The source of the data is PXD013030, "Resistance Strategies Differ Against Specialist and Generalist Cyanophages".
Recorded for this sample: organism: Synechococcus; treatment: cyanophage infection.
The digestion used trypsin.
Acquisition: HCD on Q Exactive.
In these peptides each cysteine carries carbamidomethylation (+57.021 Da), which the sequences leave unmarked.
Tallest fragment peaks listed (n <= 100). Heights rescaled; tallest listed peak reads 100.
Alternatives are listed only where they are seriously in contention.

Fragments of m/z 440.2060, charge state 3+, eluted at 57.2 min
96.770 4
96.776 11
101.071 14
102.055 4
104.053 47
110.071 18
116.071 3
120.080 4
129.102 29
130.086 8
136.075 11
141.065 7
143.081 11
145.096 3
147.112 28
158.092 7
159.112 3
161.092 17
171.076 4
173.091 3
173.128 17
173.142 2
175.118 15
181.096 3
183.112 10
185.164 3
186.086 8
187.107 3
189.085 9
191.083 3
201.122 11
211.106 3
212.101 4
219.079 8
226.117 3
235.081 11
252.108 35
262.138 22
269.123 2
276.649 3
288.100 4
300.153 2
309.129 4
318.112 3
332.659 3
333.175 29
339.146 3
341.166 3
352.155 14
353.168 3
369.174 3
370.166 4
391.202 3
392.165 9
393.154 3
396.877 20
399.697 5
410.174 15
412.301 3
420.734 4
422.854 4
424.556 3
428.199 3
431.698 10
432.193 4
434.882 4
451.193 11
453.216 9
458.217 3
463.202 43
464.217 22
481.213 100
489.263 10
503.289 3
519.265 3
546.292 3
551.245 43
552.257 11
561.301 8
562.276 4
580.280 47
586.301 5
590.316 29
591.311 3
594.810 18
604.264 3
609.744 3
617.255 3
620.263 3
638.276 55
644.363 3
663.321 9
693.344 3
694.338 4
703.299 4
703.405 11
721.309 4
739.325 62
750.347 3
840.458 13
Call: NHGTAVTSSMADK 99%
Modifications: none
Chemical formula: C52H87N17O21S
Calculated mass: 1317.5983 Da
Precursor error: -1.6 ppm
Bond coverage: 11 of 12
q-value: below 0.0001
Order taken from the database: N1-H2
Ion assignments:
b5 481.213
y7 739.325
y6 638.276
M immonium 104.053
b6 580.280
y5 551.245
b5-H2O 463.202
b2 252.108
y1-H2O 129.102
y3 333.175
y1 147.112
y4 464.217
y2 262.138
H immonium 110.071
int(VT-CO) 173.128
int(TS-CO) 161.092
b4 410.174
b2-NH3 235.081
int(VT) 201.122
int(VT-H2O) 183.112
b4-H2O 392.165
b7-H2O 663.321
int(TS) 189.085
a5 453.216
int(SM) 219.079
y1-NH3 130.086
b3 309.129
y7(2+) 370.166
y7-H2O 721.309
b6-H2O 562.276
int(TS-H2O) 171.076
b8-H2O 750.347
b7(2+) 341.166
int(MAD) 318.112
int(SM-CO) 191.083
b4-NH3 393.154
int(TA-CO) 145.096
y6-H2O 620.263
b9(2+) 428.199
int(TA) 173.091